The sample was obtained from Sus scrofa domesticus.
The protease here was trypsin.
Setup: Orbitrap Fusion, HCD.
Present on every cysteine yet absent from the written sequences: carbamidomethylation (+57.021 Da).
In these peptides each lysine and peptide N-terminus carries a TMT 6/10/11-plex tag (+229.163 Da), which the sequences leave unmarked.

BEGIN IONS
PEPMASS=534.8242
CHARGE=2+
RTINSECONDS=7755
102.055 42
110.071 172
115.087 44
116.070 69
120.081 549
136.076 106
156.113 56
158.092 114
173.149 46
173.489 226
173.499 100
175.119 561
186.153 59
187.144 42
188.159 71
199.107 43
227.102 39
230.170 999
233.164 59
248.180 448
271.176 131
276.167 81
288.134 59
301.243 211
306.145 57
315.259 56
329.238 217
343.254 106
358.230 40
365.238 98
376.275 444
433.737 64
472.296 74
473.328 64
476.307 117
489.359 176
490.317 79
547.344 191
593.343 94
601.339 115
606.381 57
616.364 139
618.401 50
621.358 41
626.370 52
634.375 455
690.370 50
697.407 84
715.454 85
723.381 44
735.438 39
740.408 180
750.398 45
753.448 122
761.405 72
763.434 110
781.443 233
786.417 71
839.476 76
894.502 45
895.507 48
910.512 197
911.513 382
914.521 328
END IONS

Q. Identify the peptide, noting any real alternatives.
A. VFASFIR
Confidence: 0.99

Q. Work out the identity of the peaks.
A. 120.081 -> F immonium, 158.092 -> y1-NH3, 175.119 -> y1, 230.170 -> cleaved tag, 271.176 -> y2-NH3, 288.134 -> internal FAS-H2O, 301.243 -> a1, 306.145 -> internal FAS, 329.238 -> b1, 476.307 -> b2, 547.344 -> b3, 593.343 -> y5, 606.381 -> a4, 616.364 -> b4-H2O, 634.375 -> b4, 723.381 -> y6-NH3, 740.408 -> y6, 753.448 -> a5, 763.434 -> b5-H2O, 781.443 -> b5

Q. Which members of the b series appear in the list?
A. b1, b2, b3, b4 and b5.

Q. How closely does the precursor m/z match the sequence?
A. From the calculated m/z, 534.8238, an error of +0.7 ppm follows.

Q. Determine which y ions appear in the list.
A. y1, y5 and y6.

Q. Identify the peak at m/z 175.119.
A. The signal at m/z 175.119 corresponds to y1, namely the last residue (R), charge 1+.